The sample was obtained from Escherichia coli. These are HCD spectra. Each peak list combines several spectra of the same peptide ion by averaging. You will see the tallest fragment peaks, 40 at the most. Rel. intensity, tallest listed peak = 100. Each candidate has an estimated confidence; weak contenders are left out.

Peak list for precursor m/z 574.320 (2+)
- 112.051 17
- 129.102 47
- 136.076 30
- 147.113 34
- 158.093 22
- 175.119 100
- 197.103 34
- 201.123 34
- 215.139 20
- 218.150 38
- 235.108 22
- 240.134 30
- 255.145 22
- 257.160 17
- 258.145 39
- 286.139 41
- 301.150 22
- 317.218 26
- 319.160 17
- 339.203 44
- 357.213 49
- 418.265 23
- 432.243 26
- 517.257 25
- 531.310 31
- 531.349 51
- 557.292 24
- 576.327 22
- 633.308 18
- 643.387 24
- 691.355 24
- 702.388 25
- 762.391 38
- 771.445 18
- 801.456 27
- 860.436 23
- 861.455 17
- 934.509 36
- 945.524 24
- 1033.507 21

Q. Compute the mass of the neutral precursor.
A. It comes to 1146.625 Da, via (m/z − 1.00728) × 2.

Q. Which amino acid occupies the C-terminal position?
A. That is arginine (R).

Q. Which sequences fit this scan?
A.
1) GRYQQINLR (0.99)

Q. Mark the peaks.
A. 175.12 y1, 643.39 y5, 771.45 y6, 934.51 y7, 633.31 b5, 860.44 b7, 158.09 y1-NH3, 197.10 b2-NH3, 136.08 Imm-Y